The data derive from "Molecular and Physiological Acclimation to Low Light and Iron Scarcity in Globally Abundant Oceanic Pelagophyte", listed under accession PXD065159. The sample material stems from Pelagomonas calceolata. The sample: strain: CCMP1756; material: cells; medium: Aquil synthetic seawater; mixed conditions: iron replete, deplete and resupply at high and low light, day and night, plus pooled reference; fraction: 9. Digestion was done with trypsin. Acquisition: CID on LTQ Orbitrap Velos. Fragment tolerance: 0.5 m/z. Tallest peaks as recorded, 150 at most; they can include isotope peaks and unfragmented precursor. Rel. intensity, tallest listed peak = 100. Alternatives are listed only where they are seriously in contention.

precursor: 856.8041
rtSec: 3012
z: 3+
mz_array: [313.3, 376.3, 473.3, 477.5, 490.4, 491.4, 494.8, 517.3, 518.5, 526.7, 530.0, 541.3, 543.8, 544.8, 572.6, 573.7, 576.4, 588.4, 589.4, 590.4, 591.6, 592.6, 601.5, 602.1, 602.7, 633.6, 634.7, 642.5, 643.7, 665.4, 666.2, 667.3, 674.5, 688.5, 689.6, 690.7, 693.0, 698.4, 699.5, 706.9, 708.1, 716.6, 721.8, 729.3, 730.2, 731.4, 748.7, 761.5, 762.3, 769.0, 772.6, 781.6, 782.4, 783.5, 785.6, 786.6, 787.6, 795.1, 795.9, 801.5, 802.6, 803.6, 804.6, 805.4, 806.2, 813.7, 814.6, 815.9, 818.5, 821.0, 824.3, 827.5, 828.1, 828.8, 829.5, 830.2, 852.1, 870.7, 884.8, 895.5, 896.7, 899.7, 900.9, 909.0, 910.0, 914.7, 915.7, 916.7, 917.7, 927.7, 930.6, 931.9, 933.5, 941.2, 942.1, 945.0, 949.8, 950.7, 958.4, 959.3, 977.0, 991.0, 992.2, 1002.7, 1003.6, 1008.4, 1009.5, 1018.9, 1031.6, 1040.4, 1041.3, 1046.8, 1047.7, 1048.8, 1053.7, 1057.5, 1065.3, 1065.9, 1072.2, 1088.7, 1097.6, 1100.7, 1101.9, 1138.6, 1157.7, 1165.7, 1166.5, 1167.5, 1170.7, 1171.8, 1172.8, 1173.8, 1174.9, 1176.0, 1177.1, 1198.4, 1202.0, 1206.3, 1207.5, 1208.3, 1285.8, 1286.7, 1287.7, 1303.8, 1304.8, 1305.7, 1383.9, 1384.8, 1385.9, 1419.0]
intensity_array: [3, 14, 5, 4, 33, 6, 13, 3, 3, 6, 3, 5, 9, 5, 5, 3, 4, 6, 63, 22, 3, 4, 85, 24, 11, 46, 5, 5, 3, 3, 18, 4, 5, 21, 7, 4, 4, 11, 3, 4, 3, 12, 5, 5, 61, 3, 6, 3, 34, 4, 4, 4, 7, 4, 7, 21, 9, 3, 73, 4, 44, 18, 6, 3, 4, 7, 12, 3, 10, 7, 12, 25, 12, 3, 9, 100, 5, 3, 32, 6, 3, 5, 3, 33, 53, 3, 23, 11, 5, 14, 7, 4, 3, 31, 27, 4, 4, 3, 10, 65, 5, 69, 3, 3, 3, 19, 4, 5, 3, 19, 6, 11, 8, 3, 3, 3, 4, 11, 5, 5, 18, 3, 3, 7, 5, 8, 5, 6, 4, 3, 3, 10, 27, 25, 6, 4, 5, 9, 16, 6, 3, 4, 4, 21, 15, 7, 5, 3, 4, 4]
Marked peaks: 376.3 y1 +K(+229.16), 490.4 y2 +N, 589.4 y3 +V, 688.5 y4 +V, 802.6 y5 +N, 915.7 y6 +L, 1046.8 y7 +M, 1174.9 y8 +Q, 1303.8 y9 +E, 824.3 y12^2 +EVD, 633.6 b7^2, 698.4 b8^2 +E, 762.3 b9^2 +Q, 827.5 b10^2 +M, 941.2 b12^2 +LN, 991.0 b13^2 +V, 1040.4 b14^2 +V, 818.5 b10-H2O^2, 491.4 y2 isotope, 590.4 y3 isotope, 689.6 y4 isotope, 803.6 y5 isotope, 916.7 y6 isotope, 1047.7 y7 isotope, 1176.0 y8 isotope, 1304.8 y9 isotope
Best candidate: (+229.16)-M(+15.99)STK(+229.16)EVDEQMLNVVNK(+229.16)
P(correct): 99%
Modifications: a TMT 6/10/11-plex tag on the N-terminus, oxidation on M1, a TMT 6/10/11-plex tag on K4 and a TMT 6/10/11-plex tag on K16
Formula: C101[13C]12H193N24[15N]3O35S2
Calculated mass: 2567.3907 Da
Intensity explained: 34%
Cleavages seen: 10 of 15